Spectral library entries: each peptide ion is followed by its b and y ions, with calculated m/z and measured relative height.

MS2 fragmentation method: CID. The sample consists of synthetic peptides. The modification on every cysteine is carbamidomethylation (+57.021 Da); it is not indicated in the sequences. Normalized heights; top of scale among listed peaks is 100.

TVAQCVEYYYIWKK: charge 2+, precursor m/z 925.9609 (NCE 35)
275.208 2 y2
400.219 3 b4
461.287 16 y3
532.284 1 y7(2+)
560.250 3 b5
574.371 11 y4
659.318 2 b6
726.355 8 y10(2+)
737.434 17 y5
788.361 2 b7
790.384 13 y11(2+)
825.903 100 y12(2+)
875.437 4 y13(2+)
900.498 20 y6
951.424 3 b8
1063.561 28 y7
1114.487 4 b9
1192.604 39 y8
1277.551 3 b10
1291.672 25 y9
1390.635 5 b11
1451.703 29 y10
1576.714 1 b12
1579.761 4 y11
1650.798 8 y12

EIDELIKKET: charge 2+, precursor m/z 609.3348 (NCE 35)
243.134 1 b2
249.108 1 y2
358.161 4 b3
377.203 6 y3
421.237 2 b7(2+)
430.758 5 y7(2+)
485.284 3 b8(2+)
487.203 4 b4
488.271 8 y8(2+)
505.298 10 y4
544.814 5 y9(2+)
549.806 34 b9(2+)
600.288 100 b5
618.382 4 y5
713.372 3 b6
731.466 5 y6
860.509 4 y7
969.562 5 b8
975.536 6 y8
1098.604 1 b9

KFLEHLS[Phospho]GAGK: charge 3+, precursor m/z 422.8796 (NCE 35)
147.113 1 y1
204.134 1 y2
259.652 2 b4(2+)
306.641 4 y6(2+)
328.182 5 b5(2+)
332.193 4 y4
375.171 3 y7(2+)
384.724 100 b6(2+)
389.255 2 b3
439.692 2 y8(2+)
496.734 12 b8(2+)
499.191 4 y5
518.297 2 b4
532.252 2 b9(2+)
560.763 2 b10(2+)
569.768 27 y10(2+)
612.275 1 y6
655.356 3 b5

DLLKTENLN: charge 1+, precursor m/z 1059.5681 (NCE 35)
342.202 5 b3
470.297 6 b4
571.345 15 b5
590.278 3 y5
700.388 28 b6
718.373 25 y6
814.430 33 b7
831.457 18 y7
927.515 100 b8
944.541 34 y8

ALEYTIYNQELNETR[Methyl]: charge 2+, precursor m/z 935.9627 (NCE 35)
290.182 4 y2
314.171 2 b3
419.225 6 y3
477.234 3 b4
533.268 21 y4
578.282 10 b5
646.352 18 y5
647.325 3 y10(2+)
691.366 14 b6
775.394 23 y6
779.381 11 y12(2+)
843.902 7 y13(2+)
854.429 12 b7
903.453 22 y7
968.472 4 b8
1017.496 50 y8
1096.531 12 b9
1180.559 100 y9
1225.573 10 b10
1293.643 27 y10
1338.658 12 b11
1394.691 16 y11
1452.701 6 b12
1557.754 3 y12
1581.743 9 b13
1682.791 4 b14

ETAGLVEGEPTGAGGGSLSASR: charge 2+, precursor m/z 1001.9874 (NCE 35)
333.188 1 y3
420.220 5 y4
472.240 2 b5
533.304 2 y5
571.309 5 b6
620.336 3 y6
677.358 4 y7
700.351 6 b7
734.379 5 y8
757.373 5 b8
766.371 4 y17(2+)
791.401 23 y9
822.913 2 y18(2+)
851.424 8 y19(2+)
862.438 5 y10
886.415 28 b9
919.459 13 y11
937.466 2 y21(2+)
983.468 4 b10
1020.507 2 y12
1084.516 4 b11
1117.560 100 y13
1141.537 1 b12
1212.574 9 b13
1246.602 8 y14
1269.596 2 b14
1303.624 34 y15
1326.617 1 b15
1432.666 29 y16
1531.735 11 y17
1583.755 2 b18
1741.824 2 b20
1828.856 1 b21

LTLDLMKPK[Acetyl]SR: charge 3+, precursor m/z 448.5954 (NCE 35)
215.139 11 b2
265.158 2 y4(2+)
329.206 3 y5(2+)
394.726 5 y6(2+)
508.781 17 y8(2+)
529.309 4 y4
556.334 1 b5
565.324 100 y9(2+)
615.847 26 y10(2+)

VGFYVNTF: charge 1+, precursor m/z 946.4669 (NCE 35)
304.166 6 b3
381.177 6 y3
467.229 75 b4
480.245 14 y4
566.297 96 b5
643.309 18 y5
680.340 65 b6
781.388 100 b7
790.377 10 y6
847.398 4 y7

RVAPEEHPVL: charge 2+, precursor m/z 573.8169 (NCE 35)
231.170 2 y2
327.214 3 b3
328.223 29 y3
410.209 34 b7(2+)
458.735 23 b8(2+)
465.282 3 y4
508.270 92 b9(2+)
553.309 19 b5
594.325 6 y5
682.352 16 b6
819.411 100 b7
820.420 38 y7